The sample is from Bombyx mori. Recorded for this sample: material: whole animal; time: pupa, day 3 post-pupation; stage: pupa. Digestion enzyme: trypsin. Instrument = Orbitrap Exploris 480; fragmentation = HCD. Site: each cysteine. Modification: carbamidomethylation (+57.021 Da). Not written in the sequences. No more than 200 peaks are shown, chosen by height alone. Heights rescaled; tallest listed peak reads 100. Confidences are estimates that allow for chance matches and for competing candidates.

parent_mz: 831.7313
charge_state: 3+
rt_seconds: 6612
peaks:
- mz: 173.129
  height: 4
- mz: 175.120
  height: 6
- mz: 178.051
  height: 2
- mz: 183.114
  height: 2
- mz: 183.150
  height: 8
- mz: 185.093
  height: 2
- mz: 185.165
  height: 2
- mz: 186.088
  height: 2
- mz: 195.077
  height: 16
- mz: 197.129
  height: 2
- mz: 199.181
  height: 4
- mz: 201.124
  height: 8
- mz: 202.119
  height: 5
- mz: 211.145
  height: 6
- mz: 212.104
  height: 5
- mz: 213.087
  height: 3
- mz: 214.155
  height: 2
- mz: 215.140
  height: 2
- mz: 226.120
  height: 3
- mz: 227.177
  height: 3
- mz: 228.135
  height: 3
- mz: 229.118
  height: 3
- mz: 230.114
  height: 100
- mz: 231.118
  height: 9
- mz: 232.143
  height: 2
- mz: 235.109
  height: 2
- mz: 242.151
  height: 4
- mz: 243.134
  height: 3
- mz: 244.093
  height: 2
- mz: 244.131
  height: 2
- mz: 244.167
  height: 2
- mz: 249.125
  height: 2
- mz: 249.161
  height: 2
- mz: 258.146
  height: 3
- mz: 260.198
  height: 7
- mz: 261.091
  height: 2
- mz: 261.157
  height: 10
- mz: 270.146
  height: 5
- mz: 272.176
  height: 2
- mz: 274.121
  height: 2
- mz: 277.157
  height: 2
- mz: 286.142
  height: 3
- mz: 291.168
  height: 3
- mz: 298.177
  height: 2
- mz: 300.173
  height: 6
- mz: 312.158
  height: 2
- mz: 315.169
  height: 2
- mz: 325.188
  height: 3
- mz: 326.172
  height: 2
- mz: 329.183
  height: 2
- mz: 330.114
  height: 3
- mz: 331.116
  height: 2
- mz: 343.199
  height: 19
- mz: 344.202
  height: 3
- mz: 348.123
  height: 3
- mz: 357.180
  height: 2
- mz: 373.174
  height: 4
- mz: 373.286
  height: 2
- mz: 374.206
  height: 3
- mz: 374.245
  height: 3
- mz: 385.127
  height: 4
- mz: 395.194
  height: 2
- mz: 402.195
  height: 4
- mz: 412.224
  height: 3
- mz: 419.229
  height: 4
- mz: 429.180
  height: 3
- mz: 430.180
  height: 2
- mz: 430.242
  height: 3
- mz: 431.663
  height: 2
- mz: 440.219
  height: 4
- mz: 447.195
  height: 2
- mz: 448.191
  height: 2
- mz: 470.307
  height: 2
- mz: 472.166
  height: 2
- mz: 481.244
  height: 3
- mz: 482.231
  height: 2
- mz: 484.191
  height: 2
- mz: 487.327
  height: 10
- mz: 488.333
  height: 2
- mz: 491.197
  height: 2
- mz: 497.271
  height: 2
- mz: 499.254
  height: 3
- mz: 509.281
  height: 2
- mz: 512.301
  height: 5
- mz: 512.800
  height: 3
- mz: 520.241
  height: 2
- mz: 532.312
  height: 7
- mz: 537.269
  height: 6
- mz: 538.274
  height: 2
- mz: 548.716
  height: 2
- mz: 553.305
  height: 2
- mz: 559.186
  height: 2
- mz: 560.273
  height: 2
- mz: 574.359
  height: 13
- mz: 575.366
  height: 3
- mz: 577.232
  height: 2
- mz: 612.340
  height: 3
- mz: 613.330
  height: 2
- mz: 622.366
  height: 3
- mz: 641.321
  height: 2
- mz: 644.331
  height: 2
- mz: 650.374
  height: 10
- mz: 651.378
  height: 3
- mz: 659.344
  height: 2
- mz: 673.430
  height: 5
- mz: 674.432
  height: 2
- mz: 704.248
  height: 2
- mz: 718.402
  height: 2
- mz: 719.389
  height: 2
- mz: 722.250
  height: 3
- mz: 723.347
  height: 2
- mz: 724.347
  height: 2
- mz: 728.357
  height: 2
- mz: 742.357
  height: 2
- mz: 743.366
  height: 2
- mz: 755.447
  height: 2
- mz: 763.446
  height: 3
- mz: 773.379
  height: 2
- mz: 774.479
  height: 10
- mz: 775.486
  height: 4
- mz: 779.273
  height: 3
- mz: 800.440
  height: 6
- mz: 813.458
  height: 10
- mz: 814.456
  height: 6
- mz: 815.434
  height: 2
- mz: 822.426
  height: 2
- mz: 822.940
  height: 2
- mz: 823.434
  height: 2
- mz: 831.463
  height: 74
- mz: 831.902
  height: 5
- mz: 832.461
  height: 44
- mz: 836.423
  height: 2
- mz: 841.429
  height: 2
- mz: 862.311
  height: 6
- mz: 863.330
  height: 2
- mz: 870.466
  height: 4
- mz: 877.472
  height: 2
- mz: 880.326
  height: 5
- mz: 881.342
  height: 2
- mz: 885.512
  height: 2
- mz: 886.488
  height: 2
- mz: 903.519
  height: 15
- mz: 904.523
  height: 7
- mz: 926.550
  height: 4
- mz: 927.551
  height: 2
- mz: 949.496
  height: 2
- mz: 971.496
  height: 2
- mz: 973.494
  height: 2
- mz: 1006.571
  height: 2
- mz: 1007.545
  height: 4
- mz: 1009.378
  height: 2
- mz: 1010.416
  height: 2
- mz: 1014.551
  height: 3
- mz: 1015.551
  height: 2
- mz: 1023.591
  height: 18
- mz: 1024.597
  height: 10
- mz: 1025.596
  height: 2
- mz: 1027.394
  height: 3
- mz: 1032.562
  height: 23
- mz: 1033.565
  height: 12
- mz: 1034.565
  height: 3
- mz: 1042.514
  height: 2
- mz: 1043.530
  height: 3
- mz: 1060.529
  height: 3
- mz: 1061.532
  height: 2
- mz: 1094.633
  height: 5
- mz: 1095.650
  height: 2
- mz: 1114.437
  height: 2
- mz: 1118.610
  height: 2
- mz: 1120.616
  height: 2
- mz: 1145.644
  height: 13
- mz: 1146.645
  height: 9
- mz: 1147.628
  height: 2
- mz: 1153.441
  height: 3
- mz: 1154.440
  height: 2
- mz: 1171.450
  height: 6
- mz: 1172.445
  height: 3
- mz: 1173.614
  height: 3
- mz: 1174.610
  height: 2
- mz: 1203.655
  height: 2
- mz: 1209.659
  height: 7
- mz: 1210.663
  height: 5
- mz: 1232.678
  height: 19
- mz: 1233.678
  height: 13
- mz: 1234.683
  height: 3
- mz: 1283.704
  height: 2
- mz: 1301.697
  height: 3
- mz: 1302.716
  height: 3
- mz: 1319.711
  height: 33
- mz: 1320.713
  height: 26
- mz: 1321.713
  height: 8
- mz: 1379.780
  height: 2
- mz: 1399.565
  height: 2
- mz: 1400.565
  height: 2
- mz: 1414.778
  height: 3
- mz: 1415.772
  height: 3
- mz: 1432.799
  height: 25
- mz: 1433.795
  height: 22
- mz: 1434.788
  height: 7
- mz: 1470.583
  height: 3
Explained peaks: 261.157 -> y2 +NK | 374.245 -> y3 +I | 487.327 -> y4 +L | 244.167 -> y4++ | 813.458 -> y6 +YY | 926.550 -> y7 +L | 1023.591 -> y8 +P | 512.301 -> y8++ | 1094.633 -> y9 +A | 1209.659 -> y10 +D | 1379.780 -> y12 +GL | 886.488 -> y16++ | 385.127 -> b3 +SCH | 472.166 -> b4 +S | 559.186 -> b5 +S | 722.250 -> b6 +Y | 779.273 -> b7 +G | 880.326 -> b8 +T | 1027.394 -> b9 +F | 1114.437 -> b10 +S | 1171.450 -> b11 +G | 1399.565 -> b13 +LD | 1470.583 -> b14 +A | 244.131 -> y2-NH3 | 470.307 -> y4-NH3 | 1006.571 -> y8-NH3 | 877.472 -> y16-H2O++ | 704.248 -> b6-H2O | 862.311 -> b8-H2O | 431.663 -> b8-H2O++ | 1009.378 -> b9-H2O | 548.716 -> b10-H2O++ | 1153.441 -> b11-H2O | 577.232 -> b11-H2O++ | 488.333 -> y4 iso1 | 512.800 -> y8++ iso1 | 814.456 -> y6 iso1 | 927.551 -> y7 iso1 | 1024.597 -> y8 iso1 | 1025.596 -> y8 iso2 | 1154.440 -> b11-H2O iso1 | 1172.445 -> b11 iso1 | 1210.663 -> y10 iso1 | 1400.565 -> b13 iso1
Interpretation: SCHSSYGTFSGLDAPLYYLINK
Match probability: 99%
Modified residues: only the fixed ones
Mass error: +1.5 ppm
Source protein: Transferrin (692564, O97158)
Residues: 477-498
Species: Bombyx mori
Precursor neutral mass: 2492.172 Da
Looks chimeric with: TQLSSLEETVSNIIK [z=2] - 230.114 -> b2 | 260.198 -> y2 | 343.199 -> b3 | 574.359 -> y5 | 673.430 -> y6 | 774.479 -> y7 | 903.519 -> y8 | 1032.562 -> y9 | 1145.644 -> y10 | 1232.678 -> y11 | 1319.711 -> y12 | 1432.799 -> y13